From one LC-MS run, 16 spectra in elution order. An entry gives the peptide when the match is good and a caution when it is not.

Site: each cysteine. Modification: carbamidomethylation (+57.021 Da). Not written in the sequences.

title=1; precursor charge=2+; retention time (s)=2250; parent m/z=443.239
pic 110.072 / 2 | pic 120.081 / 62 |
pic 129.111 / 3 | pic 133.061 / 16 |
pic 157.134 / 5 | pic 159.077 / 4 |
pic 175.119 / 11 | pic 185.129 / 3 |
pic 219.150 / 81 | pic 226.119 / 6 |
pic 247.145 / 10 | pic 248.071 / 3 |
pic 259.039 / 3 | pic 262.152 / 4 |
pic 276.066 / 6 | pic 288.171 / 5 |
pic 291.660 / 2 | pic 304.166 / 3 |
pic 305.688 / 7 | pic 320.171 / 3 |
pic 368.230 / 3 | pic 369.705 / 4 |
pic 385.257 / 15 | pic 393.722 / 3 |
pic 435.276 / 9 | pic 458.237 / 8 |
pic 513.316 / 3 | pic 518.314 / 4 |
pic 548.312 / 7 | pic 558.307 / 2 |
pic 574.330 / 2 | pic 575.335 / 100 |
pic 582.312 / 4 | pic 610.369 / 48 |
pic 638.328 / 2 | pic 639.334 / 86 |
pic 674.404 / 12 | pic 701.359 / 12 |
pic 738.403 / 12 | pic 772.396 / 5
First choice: LAGSVPADR (confidence 35%)
Peak labels:
| m/z | ion |
|---|---|
| 157.134 | a2+ |
| 175.119 | y1+ |
| 185.129 | b2+ |
| 458.237 | y4+ |
| 701.359 | y7+ |
| 772.396 | y8+ |

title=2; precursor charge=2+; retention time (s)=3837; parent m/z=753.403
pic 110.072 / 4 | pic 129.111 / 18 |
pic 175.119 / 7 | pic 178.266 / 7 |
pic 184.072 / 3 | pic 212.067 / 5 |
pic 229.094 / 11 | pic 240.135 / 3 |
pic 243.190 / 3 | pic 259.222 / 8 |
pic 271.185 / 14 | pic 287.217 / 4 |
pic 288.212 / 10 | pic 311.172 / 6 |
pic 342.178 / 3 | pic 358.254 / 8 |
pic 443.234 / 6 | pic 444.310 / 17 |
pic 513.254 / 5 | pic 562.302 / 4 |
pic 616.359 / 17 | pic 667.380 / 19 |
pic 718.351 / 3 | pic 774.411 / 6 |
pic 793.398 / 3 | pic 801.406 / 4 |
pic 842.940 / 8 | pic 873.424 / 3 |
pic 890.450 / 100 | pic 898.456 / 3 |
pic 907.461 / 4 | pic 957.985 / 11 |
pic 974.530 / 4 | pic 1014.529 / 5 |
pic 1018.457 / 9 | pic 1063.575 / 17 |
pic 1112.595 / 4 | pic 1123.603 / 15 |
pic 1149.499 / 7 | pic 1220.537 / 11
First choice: APAAAPSHFAAAPAVR with an M+1 precursor (confidence 35%)
Peak labels:
| m/z | ion |
|---|---|
| 110.072 | Imm-H |
| 175.119 | y1+ |
| 240.135 | b3+ |
| 311.172 | b4+ |
| 562.302 | y11++ |
| 1123.603 | y11+ |

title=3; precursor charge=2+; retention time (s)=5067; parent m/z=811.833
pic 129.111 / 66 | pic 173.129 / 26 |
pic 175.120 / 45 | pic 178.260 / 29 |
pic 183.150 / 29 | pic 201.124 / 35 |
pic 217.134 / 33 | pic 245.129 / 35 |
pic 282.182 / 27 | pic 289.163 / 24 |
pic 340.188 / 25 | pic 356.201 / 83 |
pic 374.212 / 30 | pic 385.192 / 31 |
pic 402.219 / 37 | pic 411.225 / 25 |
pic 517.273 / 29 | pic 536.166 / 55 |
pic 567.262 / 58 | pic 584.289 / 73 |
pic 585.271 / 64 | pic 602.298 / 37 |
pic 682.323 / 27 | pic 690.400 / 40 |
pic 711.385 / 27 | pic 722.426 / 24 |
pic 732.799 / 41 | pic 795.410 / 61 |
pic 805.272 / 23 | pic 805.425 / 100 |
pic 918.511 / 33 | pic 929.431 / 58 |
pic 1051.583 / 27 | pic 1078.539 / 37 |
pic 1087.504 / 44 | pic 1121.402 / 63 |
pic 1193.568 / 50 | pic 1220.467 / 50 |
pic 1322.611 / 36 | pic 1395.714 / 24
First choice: no peptide assigned

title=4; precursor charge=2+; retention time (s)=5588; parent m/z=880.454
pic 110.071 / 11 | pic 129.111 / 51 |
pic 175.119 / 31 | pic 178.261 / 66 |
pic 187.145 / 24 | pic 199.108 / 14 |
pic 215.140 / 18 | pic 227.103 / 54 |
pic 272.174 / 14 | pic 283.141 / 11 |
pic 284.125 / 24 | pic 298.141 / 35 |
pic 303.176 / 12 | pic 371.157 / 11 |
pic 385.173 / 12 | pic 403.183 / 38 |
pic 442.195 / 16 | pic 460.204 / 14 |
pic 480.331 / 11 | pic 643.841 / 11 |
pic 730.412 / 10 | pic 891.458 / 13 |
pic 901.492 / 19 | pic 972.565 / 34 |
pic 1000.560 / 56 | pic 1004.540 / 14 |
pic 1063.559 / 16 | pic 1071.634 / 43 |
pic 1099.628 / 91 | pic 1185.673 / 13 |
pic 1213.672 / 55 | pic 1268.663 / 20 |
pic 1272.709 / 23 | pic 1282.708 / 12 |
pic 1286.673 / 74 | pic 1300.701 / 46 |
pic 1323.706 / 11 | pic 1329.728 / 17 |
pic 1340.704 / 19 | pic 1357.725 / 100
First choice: RPIIYSGGGVVNSGPEAS (confidence 90%)
Formula: C76H122N22O26 | Calculated mass: 1758.8901 Da | Bonds covered: 7 of 17 | Taxon: Rhizobium etli
Peak labels:
| m/z | ion |
|---|---|
| 199.108 | PE-CO internal |
| 227.103 | PE internal |
| 284.125 | GPE internal |
| 298.141 | PEA internal |
| 371.157 | SGPE internal |
| 385.173 | y4-H2O+ |
| 403.183 | y4+ |
| 442.195 | y5-H2O+ |
| 460.204 | y5+ |
| 480.331 | b4+ |
| 901.492 | b9+ |
| 972.565 | a10+ |
| 1000.560 | b10+ |
| 1071.634 | a11+ |
| 1099.628 | b11+ |
| 1185.673 | a12+ |
| 1213.672 | b12+ |
| 1272.709 | a13+ |
| 1300.701 | b13+ |
| 1329.728 | a14+ |
| 1340.704 | b14-NH3+ |
| 1357.725 | b14+ |

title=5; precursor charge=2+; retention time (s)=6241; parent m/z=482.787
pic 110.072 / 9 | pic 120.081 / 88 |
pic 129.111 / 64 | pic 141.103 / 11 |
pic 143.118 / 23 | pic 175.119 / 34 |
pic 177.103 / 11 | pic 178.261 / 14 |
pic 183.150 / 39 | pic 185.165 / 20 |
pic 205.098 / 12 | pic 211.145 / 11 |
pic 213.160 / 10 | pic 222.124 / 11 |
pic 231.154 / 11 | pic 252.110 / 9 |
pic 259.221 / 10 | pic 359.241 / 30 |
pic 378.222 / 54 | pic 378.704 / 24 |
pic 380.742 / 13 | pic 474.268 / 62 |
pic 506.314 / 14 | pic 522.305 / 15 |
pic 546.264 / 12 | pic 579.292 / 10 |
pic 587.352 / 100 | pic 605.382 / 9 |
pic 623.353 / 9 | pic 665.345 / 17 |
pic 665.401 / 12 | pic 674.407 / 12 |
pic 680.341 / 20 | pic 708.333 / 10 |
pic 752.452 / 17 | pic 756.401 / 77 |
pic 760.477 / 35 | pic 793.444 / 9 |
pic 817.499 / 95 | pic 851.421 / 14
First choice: GLQTYLLR with an M+1 precursor (confidence 55%)
Peak labels:
| m/z | ion |
|---|---|
| 143.118 | a2+ |
| 175.119 | y1+ |
| 546.264 | b5-NH3+ |
| 665.401 | y5+ |
| 793.444 | y6+ |

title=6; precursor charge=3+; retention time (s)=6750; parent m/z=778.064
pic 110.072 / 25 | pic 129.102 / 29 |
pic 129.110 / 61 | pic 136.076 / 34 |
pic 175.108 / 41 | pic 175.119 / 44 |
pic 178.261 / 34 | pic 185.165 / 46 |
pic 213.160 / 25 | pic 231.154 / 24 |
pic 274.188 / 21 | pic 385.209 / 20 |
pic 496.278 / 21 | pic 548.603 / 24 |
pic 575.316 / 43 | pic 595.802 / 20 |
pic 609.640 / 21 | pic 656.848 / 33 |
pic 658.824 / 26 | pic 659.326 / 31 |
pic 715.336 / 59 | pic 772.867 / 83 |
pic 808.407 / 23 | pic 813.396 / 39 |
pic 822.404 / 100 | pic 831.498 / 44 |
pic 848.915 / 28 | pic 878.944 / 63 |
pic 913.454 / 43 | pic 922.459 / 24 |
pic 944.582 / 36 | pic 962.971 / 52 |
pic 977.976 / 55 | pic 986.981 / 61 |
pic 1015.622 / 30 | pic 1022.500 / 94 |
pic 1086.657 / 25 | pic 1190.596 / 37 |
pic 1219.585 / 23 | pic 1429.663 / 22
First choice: LVASHDFHAATHEQVLSEAIGV with an M+1 precursor (confidence 45%); else IVASHDFHAATHEQVLSEAIGV with an M+1 precursor (confidence 45%)
Peak labels for the first candidate:
| m/z | ion |
|---|---|
| 110.072 | Imm-H |
| 175.108 | y2+ |
| 185.165 | a2+ |
| 213.160 | b2+ |
| 772.867 | b14++ |
| 813.396 | b15-H2O++ |
| 822.404 | b15++ |
| 878.944 | b16++ |
| 913.454 | b17-H2O++ |
| 922.459 | b17++ |
| 977.976 | b18-H2O++ |
| 986.981 | b18++ |
| 1022.500 | b19++ |

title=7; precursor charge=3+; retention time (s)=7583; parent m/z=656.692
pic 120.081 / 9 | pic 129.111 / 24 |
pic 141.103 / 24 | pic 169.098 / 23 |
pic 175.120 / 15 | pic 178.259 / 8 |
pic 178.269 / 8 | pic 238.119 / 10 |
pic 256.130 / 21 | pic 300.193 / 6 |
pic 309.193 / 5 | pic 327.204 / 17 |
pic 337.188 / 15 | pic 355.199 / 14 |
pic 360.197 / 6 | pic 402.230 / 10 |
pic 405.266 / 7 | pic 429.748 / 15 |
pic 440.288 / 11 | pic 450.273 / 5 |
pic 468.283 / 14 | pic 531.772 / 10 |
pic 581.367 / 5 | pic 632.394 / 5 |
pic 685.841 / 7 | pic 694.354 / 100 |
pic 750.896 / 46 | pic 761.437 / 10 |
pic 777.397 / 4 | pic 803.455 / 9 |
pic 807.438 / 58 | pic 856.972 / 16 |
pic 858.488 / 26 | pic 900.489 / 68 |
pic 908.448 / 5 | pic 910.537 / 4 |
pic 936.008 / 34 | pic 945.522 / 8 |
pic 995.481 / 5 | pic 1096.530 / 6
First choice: PASVLLPVEGSDERFPVR (confidence 99%)
Formula: C88H142N24O27 | Calculated mass: 1967.0476 Da | Bonds covered: 9 of 17 | Taxon: Rhizobium etli
Peak labels:
| m/z | ion |
|---|---|
| 120.081 | Imm-F |
| 141.103 | a2+ |
| 169.098 | b2+ |
| 175.120 | y1+ |
| 238.119 | b3-H2O+ |
| 256.130 | b3+ |
| 300.193 | SVL internal |
| 327.204 | a4+ |
| 337.188 | b4-H2O+ |
| 355.199 | b4+ |
| 402.230 | y6++ |
| 440.288 | a5+ |
| 450.273 | b5-H2O+ |
| 468.283 | b5+ |
| 531.772 | y9++ |
| 581.367 | b6+ |
| 685.841 | y12-NH3++ |
| 694.354 | y12++ |
| 750.896 | y13++ |
| 803.455 | y6+ |
| 807.438 | y14++ |
| 856.972 | y15++ |
| 900.489 | y16++ |
| 936.008 | y17++ |

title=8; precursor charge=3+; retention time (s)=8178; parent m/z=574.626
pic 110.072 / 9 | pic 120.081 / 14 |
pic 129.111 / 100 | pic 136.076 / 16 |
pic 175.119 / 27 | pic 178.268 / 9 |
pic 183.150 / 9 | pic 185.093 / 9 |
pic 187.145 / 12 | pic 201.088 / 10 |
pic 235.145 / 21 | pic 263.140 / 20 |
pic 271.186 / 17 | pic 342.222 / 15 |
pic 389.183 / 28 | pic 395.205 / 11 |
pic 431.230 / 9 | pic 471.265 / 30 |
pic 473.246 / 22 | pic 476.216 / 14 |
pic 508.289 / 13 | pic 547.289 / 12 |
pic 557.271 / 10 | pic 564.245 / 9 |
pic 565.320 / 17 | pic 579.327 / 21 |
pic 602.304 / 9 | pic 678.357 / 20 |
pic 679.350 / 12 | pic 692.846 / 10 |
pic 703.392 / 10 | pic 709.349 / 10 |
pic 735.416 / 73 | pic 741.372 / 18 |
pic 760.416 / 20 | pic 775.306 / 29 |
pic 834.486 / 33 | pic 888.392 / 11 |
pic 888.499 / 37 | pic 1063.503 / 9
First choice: VCN[Deamidated]GTQNLVGVAIGYR (confidence 65%); else VCNGTQN[Deamidated]LVGVAIGYR (confidence 15%); else VCNGTQ[Deamidated]NLVGVAIGYR (confidence 5%)
Taxon: Rhizobium etli
Peak labels for the first candidate:
| m/z | ion |
|---|---|
| 136.076 | Imm-Y |
| 175.119 | y1+ |
| 395.205 | y3+ |
| 508.289 | y4+ |
| 579.327 | y5+ |
| 735.416 | y7+ |
| 775.306 | b7+ |
| 834.486 | y8+ |
| 888.392 | b8+ |

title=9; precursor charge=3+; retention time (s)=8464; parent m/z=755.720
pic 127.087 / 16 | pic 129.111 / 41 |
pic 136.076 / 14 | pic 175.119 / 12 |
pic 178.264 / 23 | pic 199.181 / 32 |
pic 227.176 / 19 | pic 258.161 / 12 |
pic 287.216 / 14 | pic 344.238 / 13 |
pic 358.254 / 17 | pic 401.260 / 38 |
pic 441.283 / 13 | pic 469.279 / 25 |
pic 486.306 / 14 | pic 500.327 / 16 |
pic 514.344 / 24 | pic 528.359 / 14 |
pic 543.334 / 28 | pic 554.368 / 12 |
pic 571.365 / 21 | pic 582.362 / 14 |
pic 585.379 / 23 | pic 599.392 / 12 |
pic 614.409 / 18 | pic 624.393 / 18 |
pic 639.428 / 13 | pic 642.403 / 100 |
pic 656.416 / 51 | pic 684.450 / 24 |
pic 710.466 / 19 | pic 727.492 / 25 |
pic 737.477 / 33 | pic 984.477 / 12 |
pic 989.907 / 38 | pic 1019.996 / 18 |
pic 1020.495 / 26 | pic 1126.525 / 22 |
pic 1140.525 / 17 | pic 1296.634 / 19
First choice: LLAN[Deamidated]GTADLVAVSAHVAEDQNR (confidence 60%)
Peak labels:
| m/z | ion |
|---|---|
| 175.119 | y1+ |
| 199.181 | a2+ |
| 227.176 | b2+ |
| 984.477 | y19++ |
| 1019.996 | y20++ |
| 1020.495 | y20++ iso1 |
| 1126.525 | y10+ |
| 1296.634 | y12+ |

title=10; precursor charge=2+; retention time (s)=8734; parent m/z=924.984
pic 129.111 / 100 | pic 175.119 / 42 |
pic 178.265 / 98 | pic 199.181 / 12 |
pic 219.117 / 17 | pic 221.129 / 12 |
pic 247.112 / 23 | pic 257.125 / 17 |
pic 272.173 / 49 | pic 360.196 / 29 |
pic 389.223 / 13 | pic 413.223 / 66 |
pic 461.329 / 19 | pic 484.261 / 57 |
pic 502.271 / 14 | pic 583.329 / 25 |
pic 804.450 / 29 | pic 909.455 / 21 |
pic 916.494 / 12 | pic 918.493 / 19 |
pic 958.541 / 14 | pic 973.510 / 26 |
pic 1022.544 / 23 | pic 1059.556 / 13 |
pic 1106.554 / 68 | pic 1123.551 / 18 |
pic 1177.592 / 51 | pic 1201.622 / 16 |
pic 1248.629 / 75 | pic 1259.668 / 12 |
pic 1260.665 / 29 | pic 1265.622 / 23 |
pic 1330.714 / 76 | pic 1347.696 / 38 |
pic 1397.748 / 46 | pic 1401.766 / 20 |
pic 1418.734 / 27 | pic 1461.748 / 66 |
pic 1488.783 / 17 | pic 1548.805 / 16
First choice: M[Oxidation]VLSAPFIGLTGQSASPR with an M+1 precursor (confidence 90%)
Formula: C81H134N22O25S | Calculated mass: 1846.9611 Da | Bonds covered: 8 of 17 | Taxon: Rhizobium etli
Peak labels:
| m/z | ion |
|---|---|
| 175.119 | y1+ |
| 219.117 | a2+ |
| 247.112 | b2+ |
| 272.173 | y2+ |
| 360.196 | b3+ |
| 916.494 | y9+ |
| 973.510 | y10+ |
| 1330.714 | y13+ |
| 1418.734 | b14+ |
| 1488.783 | y15+ |

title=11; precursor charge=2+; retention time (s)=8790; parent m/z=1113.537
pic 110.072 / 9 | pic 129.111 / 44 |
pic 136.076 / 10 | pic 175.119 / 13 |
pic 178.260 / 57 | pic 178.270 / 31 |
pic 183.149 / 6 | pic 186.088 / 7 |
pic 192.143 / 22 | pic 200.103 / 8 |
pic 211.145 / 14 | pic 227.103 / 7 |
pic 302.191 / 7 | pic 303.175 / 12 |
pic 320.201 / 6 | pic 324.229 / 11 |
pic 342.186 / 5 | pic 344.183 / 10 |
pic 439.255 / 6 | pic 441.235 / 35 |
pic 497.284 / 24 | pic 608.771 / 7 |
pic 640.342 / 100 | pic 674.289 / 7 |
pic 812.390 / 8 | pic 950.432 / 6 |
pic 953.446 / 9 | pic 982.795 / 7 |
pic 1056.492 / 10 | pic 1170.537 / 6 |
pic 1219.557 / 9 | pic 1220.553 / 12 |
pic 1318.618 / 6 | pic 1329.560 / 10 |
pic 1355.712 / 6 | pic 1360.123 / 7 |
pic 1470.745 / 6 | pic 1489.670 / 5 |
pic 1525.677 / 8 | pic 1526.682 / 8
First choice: LPLIDGQGN[Deamidated]FGSVDGDPPAAER (confidence 80%); else LPLIDGQ[Deamidated]GNFGSVDGDPPAAER (confidence 5%)
Taxon: Rhizobium etli
Peak labels for the first candidate:
| m/z | ion |
|---|---|
| 175.119 | y1+ |
| 183.149 | a2+ |
| 211.145 | b2+ |
| 324.229 | b3+ |
| 439.255 | PLID internal |
| 640.342 | y6+ |
| 812.390 | y8+ |
| 1170.537 | y12+ |
| 1489.670 | y15+ |

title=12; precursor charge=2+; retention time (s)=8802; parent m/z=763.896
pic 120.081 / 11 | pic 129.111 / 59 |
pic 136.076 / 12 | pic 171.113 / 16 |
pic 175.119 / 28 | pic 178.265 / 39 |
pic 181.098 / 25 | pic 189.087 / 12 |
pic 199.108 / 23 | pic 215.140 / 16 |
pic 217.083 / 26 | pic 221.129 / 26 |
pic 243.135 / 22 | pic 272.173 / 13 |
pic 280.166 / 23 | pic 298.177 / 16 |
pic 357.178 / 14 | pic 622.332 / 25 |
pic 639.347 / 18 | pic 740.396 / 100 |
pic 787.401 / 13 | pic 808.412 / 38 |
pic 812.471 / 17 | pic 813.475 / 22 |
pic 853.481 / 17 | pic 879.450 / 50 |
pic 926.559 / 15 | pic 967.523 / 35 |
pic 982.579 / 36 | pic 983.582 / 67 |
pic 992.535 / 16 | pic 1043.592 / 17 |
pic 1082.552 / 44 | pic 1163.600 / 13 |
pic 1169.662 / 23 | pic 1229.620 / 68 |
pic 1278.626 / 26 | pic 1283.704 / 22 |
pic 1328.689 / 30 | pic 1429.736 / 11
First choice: PTVFDNLPEELPR (confidence 99%)
Formula: C69H107N17O22 | Calculated mass: 1525.7777 Da | Bonds covered: 9 of 12 | Taxon: Rhizobium etli
Peak labels:
| m/z | ion |
|---|---|
| 120.081 | Imm-F |
| 171.113 | a2+ |
| 175.119 | y1+ |
| 181.098 | b2-H2O+ |
| 199.108 | b2+ |
| 215.140 | EL-CO internal |
| 243.135 | EL internal |
| 272.173 | y2+ |
| 280.166 | b3-H2O+ |
| 298.177 | b3+ |
| 740.396 | y6+ |
| 787.401 | b7+ |
| 853.481 | y7+ |
| 967.523 | y8+ |
| 1082.552 | y9+ |
| 1229.620 | y10+ |
| 1328.689 | y11+ |
| 1429.736 | y12+ |

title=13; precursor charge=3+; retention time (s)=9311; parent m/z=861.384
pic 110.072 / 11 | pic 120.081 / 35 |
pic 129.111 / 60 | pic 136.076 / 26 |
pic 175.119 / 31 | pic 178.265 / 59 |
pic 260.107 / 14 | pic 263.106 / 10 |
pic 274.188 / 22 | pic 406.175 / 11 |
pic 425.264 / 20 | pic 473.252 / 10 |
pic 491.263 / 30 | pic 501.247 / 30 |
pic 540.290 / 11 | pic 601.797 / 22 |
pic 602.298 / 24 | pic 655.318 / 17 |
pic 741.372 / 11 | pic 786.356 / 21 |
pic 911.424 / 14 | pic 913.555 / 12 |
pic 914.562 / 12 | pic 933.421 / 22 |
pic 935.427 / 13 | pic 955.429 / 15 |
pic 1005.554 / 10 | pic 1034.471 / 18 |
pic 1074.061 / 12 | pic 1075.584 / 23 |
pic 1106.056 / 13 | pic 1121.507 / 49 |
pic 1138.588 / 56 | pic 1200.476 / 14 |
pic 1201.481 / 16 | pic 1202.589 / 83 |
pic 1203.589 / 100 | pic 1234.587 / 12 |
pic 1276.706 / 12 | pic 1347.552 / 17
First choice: MQEGYGHSYFFISTFMDDHLR with an M+1 precursor (confidence 99%)
Formula: C117H161N29O34S2 | Calculated mass: 2580.1202 Da | Bonds covered: 11 of 20 | Taxon: Rhizobium etli
Peak labels:
| m/z | ion |
|---|---|
| 110.072 | Imm-H |
| 120.081 | Imm-F |
| 136.076 | Imm-Y |
| 175.119 | y1+ |
| 260.107 | b2+ |
| 425.264 | y3+ |
| 540.290 | y4+ |
| 655.318 | y5+ |
| 786.356 | y6+ |
| 933.421 | y7+ |
| 1034.471 | y8+ |
| 1121.507 | y9+ |
| 1200.476 | b10+ |
| 1201.481 | b10+ iso1 |
| 1234.587 | y10+ |
| 1347.552 | b11+ |

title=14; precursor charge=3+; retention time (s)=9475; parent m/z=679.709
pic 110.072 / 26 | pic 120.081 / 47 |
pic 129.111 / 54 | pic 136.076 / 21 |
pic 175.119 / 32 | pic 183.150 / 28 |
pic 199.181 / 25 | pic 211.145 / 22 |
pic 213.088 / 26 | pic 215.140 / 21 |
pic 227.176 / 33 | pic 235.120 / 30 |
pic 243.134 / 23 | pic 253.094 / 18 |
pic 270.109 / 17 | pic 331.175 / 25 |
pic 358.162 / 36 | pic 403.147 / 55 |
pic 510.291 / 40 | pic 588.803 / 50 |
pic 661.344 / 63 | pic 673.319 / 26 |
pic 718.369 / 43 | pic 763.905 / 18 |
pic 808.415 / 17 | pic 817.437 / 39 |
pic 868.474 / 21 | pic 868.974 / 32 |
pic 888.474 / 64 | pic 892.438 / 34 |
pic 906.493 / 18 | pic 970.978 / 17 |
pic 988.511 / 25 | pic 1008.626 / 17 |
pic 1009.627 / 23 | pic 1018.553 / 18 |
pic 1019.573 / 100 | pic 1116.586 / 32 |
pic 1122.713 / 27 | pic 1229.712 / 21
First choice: MLNIHPSLLPLFPGLHTH (confidence 60%)
Peak labels:
| m/z | ion |
|---|---|
| 110.072 | Imm-H |
| 120.081 | Imm-F |
| 331.175 | y6++ |
| 510.291 | b9++ |
| 661.344 | y6+ |
| 808.415 | y7+ |
| 888.474 | b8-H2O+ |
| 906.493 | b8+ |
| 1018.553 | y9+ |
| 1019.573 | b9+ |
| 1229.712 | b11+ |

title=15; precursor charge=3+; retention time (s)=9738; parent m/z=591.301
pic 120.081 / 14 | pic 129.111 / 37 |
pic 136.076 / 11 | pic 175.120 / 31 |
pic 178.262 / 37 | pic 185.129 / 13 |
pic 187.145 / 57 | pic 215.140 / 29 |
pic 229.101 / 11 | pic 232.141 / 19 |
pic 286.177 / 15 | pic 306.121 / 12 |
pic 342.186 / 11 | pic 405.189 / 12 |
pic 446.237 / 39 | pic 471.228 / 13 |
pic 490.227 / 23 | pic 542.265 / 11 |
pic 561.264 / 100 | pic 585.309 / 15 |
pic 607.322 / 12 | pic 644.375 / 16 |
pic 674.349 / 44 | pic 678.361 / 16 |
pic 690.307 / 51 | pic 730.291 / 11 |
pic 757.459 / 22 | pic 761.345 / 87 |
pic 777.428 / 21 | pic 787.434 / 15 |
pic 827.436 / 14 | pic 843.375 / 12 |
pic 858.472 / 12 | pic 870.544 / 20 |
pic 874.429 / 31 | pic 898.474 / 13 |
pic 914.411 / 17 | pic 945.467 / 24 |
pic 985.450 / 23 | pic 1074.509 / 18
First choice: TLAAPMIEALAEN[Deamidated]GVDR (confidence 99%)
Formula: C75H126N20O27S | Calculated mass: 1770.8822 Da | Bonds covered: 11 of 16 | Taxon: Rhizobium etli
Peak labels:
| m/z | ion |
|---|---|
| 175.120 | y1+ |
| 185.129 | LA internal |
| 187.145 | a2+ |
| 215.140 | b2+ |
| 229.101 | PM internal |
| 286.177 | b3+ |
| 342.186 | PMI internal |
| 446.237 | y4+ |
| 471.228 | PMIE internal |
| 542.265 | PMIEA internal |
| 561.264 | y5+ |
| 585.309 | b6+ |
| 690.307 | y6+ |
| 761.345 | y7+ |
| 827.436 | b8+ |
| 874.429 | y8+ |
| 898.474 | b9+ |
| 945.467 | y9+ |
| 1074.509 | y10+ |

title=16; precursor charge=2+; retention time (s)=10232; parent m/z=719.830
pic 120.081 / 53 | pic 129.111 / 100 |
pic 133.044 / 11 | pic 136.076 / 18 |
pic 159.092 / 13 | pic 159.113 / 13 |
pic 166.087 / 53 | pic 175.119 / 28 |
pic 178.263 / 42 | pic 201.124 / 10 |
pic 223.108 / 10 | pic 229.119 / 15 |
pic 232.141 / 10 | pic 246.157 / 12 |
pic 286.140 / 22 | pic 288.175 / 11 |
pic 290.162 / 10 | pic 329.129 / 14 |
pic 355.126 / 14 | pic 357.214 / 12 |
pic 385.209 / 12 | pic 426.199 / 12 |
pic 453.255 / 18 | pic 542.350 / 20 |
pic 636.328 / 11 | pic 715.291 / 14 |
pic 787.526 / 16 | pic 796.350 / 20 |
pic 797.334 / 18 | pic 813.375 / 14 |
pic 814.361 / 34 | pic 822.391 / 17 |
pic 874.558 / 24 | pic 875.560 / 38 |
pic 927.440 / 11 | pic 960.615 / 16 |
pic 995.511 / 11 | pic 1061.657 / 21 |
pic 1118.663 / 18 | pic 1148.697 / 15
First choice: EQN[Deamidated]VGGEVLCSVF (confidence 50%); else EQ[Deamidated]NVGGEVLCSVF (confidence 30%)
Peak labels for the first candidate:
| m/z | ion |
|---|---|
| 120.081 | Imm-F |
| 133.044 | Imm-C(cam) |
| 166.087 | y1+ |
| 286.140 | GEV internal |
| 355.126 | b3-H2O+ |
| 715.291 | b7+ |
| 796.350 | b8-H2O+ |
| 797.334 | b8-NH3+ |
| 814.361 | b8+ |
| 927.440 | b9+ |

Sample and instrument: Species of origin: Rhizobium etli CFN 42. Conditions of this sample: strain: CFN42; material: free-living cells; setting: free-living culture; time: 6 h growth; medium: minimal medium with ammonium chloride and succinate. Proteins were cut into peptides with trypsin. Acquired on LTQ with HCD.